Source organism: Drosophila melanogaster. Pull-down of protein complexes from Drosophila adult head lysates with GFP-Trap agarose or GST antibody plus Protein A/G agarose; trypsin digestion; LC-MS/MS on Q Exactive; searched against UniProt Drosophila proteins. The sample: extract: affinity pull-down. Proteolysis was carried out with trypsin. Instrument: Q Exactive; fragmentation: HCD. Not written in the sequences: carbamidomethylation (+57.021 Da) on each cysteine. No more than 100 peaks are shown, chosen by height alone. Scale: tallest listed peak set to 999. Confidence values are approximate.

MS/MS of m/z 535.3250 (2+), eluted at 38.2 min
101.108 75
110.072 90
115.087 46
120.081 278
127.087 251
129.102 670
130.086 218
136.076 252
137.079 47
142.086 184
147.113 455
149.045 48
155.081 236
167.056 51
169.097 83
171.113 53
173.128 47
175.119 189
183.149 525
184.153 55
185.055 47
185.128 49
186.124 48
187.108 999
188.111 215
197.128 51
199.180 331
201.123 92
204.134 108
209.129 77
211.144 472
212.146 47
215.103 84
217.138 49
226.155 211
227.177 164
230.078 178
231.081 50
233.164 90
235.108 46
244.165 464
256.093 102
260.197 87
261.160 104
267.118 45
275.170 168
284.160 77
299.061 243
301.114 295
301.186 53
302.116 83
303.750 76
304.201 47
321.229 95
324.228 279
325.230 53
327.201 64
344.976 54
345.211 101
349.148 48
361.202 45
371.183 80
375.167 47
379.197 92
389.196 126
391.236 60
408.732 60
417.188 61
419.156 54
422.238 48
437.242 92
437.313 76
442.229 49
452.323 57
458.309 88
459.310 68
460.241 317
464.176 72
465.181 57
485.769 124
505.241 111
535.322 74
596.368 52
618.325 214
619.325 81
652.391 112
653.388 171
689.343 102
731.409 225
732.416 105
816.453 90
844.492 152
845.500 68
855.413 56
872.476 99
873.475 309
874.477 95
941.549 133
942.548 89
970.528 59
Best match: KPLILCTPK
How sure: 99%
Modifications: only the fixed ones; Formula: C49H88N12O12S; Monoisotopic mass: 1068.6365 Da; Bonds covered: 8 of 8; From protein: 2-oxoglutarate dehydrogenase, mitochondrial (Ogdh1, A8JNU6); Residues: 844-852; Organism: Drosophila melanogaster; Measured neutral mass: 1068.635 Da
Fragment annotation:
147.11 y1
244.17 y2
345.21 y3
505.24 y4
618.33 y5
731.41 y6
844.49 y7
941.55 y8
226.16 b2
452.32 b4
129.10 y1-H2O
130.09 y1-NH3
327.20 y3-H2O
209.13 b2-NH3
321.23 b3-H2O
101.11 a1
535.32 parent++
324.23 internal-PLI
375.17 internal-LCT
437.31 internal-PLIL
325.23 internal-PLI iso1
619.33 y5 iso1
732.42 y6 iso1
845.50 y7 iso1
942.55 y8 iso1